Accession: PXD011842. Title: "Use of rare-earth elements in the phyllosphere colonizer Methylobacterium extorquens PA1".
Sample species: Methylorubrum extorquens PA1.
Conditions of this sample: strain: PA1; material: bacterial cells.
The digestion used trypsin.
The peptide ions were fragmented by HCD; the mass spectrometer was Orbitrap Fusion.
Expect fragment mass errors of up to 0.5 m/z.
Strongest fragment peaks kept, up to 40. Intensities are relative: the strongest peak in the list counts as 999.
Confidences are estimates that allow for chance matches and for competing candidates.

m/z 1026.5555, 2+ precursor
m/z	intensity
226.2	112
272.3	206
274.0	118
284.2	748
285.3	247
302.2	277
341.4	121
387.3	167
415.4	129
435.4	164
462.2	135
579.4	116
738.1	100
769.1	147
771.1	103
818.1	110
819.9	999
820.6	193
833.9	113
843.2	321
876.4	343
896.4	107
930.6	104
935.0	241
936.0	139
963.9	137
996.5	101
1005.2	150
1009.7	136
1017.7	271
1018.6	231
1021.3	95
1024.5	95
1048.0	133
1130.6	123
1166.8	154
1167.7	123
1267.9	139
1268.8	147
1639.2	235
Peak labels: 284.2 y2+ +HK | 341.4 y3+ +G | 996.5 y9+ | 1166.8 y11+ +GI | 771.1 y14++ +QFV | 819.9 y15++ +P | 876.4 y16++ +L | 302.2 b3+ +STI | 415.4 b4+ +L | 387.3 a4+ | 1017.7 p-H2O++ | 1167.7 y11+ isotope
Peptide matches:
- STILPQFVGITFGVHNGHK | 90%
Modified residues: none
Precursor mass error: +0.6 ppm
Bonds covered: 7 of 18
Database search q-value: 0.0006
Protein's organism: Methylorubrum extorquens
Residues whose order the peaks leave open: S1-I3, Q6-V8, G9-I10, T11-N16, H18-K19